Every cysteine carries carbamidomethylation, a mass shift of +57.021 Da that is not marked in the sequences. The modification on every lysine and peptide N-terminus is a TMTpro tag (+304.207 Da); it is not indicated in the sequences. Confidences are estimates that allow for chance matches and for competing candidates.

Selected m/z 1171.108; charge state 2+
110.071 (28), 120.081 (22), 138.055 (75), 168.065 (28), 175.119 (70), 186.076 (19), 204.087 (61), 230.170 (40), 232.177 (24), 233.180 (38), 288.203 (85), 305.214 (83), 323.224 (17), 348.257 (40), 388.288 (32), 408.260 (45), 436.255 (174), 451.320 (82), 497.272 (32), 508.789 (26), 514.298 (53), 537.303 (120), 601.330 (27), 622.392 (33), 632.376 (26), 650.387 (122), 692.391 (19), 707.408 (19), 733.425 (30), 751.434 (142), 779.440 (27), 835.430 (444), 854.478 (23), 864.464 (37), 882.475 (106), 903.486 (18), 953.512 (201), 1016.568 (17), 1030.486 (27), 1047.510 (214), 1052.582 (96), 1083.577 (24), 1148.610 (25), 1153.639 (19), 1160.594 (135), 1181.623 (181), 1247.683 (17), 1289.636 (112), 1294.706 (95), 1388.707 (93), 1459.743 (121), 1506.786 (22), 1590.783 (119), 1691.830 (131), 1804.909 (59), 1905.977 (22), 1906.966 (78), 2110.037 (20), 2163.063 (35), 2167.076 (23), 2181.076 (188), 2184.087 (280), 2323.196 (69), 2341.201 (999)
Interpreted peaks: y(1) at 175.119; y(2) at 288.203; y(4) at 514.298; y(5) at 601.330; y(7) at 835.430; y(9) at 1047.510; y(10) at 1160.594; y(11) at 1289.636; y(12) at 1388.707; y(13) at 1459.743; y(14) at 1590.783; y(15) at 1691.830; y(16) at 1804.909; y(17) at 1905.977; b(1) at 436.255; b(2) at 537.303; b(3) at 650.387; b(4) at 751.434; b(5) at 882.475; b(6) at 953.512; b(7) at 1052.582; b(8) at 1181.623; b(9) at 1294.706; b(11) at 1506.786; y(4)-NH3 at 497.272; y(9)-NH3 at 1030.486; b(3)-H2O at 632.376; b(4)-H2O at 733.425; b(5)-H2O at 864.464; b(15)-H2O at 1906.966; a(1) at 408.260; a(3) at 622.392; a(5) at 854.478; prec at 2341.201; F immonium at 120.081; whole tag at 305.214
Candidate peptides:
* MTLTMAVELPDSFSPELR (firm, 99%)
Mods: only the fixed ones | Formula: C97[13C]7H170N22[15N]2O32S2 | From protein: Beta-adrenergic receptor kinase 1 (Grk2, P26817) | Location: 405-422 | Organism: Rattus norvegicus | Observed mass: 2340.201 Da | Order not fixed by the main ion series: P10-D11, S12-F13, P15-E16

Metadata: The sample was taken from Rattus norvegicus. Sample details: material: hippocampus; time: aged (70 weeks old at start); tmt mix: ethanol gavage and water gavage rats; fraction: 6. The protease here was trypsin. The spectra were recorded on Q Exactive HF.